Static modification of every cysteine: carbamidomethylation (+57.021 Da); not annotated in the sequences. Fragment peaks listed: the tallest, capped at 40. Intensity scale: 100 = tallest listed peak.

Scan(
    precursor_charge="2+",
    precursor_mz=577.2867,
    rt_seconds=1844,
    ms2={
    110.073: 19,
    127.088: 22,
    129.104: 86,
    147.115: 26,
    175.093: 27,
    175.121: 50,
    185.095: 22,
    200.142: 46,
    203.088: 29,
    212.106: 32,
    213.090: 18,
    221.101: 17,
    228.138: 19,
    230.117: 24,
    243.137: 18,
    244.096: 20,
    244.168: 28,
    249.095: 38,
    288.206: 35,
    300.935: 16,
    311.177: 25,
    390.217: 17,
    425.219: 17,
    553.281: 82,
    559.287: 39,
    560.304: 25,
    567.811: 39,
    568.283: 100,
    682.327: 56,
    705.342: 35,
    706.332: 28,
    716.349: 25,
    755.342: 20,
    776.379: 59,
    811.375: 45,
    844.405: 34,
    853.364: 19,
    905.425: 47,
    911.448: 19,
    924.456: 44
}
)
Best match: QTLEEGASYR - confident, 99%
Modifications: none
Molecular formula: C48H76N14O19
Precursor error: +15.4 ppm
Share of listed intensity explained: 34%
Cleavages seen: 6 of 9
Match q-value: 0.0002
Source protein: UDP-N-acetylenolpyruvoylglucosamine reductase (murB, A0A2X0PYL0)
Taxon: Brochothrix thermosphacta
Neutral mass: 1152.559 Da
Order taken from the database: Q1-T2, G6-A7, S8-Y9
Assigned peaks: 568.283 -> p-H2O++; 553.281 -> y5; 682.327 -> y6; 175.121 -> y1; 811.375 -> y7; 924.456 -> y8; 212.106 -> b2-H2O; 230.117 -> b2; 213.090 -> b2-NH3; 425.219 -> y3

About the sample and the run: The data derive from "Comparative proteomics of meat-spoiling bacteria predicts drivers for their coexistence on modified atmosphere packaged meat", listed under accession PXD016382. Proteins were proteolysed with trypsin. These are HCD spectra acquired on Q Exactive HF-X.